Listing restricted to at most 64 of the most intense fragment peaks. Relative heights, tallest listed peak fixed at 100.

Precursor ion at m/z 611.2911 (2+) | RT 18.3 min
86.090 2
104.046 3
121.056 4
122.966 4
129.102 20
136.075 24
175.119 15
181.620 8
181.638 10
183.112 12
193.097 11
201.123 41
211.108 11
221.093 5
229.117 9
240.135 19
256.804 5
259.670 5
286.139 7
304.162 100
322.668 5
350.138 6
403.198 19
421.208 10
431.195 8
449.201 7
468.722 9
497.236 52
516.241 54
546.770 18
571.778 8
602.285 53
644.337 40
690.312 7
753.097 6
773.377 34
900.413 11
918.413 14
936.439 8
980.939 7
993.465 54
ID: EVGYEKPDER (confidence 0.99)
PTMs: none
Chemical formula: C52H80N14O20
Calculated monoisotopic mass: 1220.5673 Da
Precursor error: +0.3 ppm
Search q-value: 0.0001
Residues the ladder does not order: P7-D8
Fragment ions: 304.162 is y2 | 516.241 is y4 | 993.465 is y8 | 602.285 is p-H2O^2 | 497.236 is y8^2 | 201.123 is a2 | 644.337 is y5 | 773.377 is y6 | 136.075 is imm. Y | 546.770 is y9^2 | 175.119 is y1 | 918.413 is b8 | 900.413 is b8-H2O | 211.108 is b2-H2O | 193.097 is int. GY-CO | 421.208 is a4 | 229.117 is b2 | 468.722 is y7^2 | 936.439 is y7 | 431.195 is b4-H2O | 286.139 is b3 | 449.201 is b4 | 322.668 is y5^2 | 221.093 is int. GY

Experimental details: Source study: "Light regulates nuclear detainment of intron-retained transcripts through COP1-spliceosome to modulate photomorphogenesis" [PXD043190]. Source species: Arabidopsis thaliana. Recorded for this sample: genotype: DCS1 overexpression (YFP tag); treatment: immunoprecipitation bait DCS1 (YFP tag). Enzyme used for proteolysis: trypsin. How were the spectra acquired? On Orbitrap Fusion, using HCD.